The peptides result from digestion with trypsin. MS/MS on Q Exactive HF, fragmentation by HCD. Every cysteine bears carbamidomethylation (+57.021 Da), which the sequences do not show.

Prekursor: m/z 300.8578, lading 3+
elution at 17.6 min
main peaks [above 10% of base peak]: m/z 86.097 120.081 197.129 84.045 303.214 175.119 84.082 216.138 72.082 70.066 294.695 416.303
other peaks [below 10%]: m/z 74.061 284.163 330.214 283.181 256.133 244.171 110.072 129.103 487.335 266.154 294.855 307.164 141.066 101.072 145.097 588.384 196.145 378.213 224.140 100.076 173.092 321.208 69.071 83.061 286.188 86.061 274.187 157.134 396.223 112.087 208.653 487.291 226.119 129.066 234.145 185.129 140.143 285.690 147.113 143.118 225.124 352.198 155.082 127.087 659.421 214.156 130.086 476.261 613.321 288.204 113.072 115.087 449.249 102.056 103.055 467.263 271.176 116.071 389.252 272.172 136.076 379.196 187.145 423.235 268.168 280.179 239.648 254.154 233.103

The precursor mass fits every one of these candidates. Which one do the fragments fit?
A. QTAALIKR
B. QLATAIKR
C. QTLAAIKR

B fits best. Matching b and y ions: 4 for A, 9 for B and 6 for C.

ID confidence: 0.99
Ions assigned:
86.097	imm L/I
84.045	imm Q-NH3
303.214	y2
175.119	y1
84.082	imm K-NH3
294.695	y5 2+
74.061	imm T
330.214	y6 2+
244.171	y4 2+
487.335	y4
294.855	precursor-H2O 3+
101.072	a1
145.097	int(AT-CO)
588.384	y5
224.140	b2-H2O
173.092	int(AT)
321.208	y6-H2O 2+
286.188	y2-NH3
157.134	int(LA-CO)
396.223	b4-H2O
112.087	imm R-NH3
208.653	y3 2+
185.129	int(LA)
285.690	y5-H2O 2+
225.124	b2-NH3
155.082	int(AT-H2O)
659.421	y6
214.156	a2
467.263	b5-H2O